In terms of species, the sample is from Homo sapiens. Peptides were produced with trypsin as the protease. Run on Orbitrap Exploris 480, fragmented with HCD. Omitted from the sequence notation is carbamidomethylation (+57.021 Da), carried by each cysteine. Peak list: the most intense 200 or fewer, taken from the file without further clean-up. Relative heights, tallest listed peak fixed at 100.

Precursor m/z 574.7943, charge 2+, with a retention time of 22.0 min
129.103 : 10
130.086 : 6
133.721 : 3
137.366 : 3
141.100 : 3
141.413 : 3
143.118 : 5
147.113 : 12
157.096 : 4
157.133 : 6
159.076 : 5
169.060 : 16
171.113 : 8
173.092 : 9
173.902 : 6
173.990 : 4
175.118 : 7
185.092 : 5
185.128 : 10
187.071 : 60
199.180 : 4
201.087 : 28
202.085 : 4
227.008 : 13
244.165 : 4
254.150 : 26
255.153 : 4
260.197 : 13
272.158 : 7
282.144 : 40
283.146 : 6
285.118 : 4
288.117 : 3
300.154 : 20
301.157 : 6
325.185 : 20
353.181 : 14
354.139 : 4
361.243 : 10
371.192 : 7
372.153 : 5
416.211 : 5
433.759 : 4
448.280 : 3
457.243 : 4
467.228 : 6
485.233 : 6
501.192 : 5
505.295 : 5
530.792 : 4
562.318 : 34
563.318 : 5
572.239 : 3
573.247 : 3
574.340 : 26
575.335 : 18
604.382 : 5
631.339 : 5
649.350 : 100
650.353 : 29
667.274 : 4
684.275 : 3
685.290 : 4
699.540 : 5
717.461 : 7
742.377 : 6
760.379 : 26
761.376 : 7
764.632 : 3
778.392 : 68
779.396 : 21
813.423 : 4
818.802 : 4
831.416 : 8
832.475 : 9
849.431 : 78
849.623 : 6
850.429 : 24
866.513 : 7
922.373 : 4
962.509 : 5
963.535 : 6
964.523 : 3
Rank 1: EGLAESGGSTLK (99%)
Modified residues: none
Elemental formula: C47H81N13O20
Mass error: +1.7 ppm
Cleavages seen: 10 of 11
Precursor neutral mass: 1147.574 Da
Peptide ends: one end was not made by the enzyme
Residues whose order the peaks leave open: E1-G2
Peak labels: y7 649.350 | y9 849.431 | y8 778.392 | b2 187.071 | b3-H2O 282.144 | y6 562.318 | y7 iso1 650.353 | AE internal 201.087 | y8-H2O 760.379 | y9 iso1 850.429 | y8 iso1 779.396 | b3 300.154 | b2-H2O 169.060 | b4-H2O 353.181 | y2 260.197 | y1 147.113 | y1-H2O 129.103 | y3 361.243 | LA internal 185.128 | AE-CO internal 173.092 | y9-H2O 831.416 | GL internal 171.113 | a3 272.158 | y8-H2O iso1 761.376 | b4 371.192 | b3-H2O iso1 283.146 | LA-CO internal 157.133 | b3 iso1 301.157 | y1-NH3 130.086 | y6 iso1 563.318 | y5 505.295 | y7-H2O 631.339 | GL-CO internal 143.118 | y9-H2O++ 416.211 | a2 159.076 | y10 962.509 | y4 448.280 | AES internal 288.117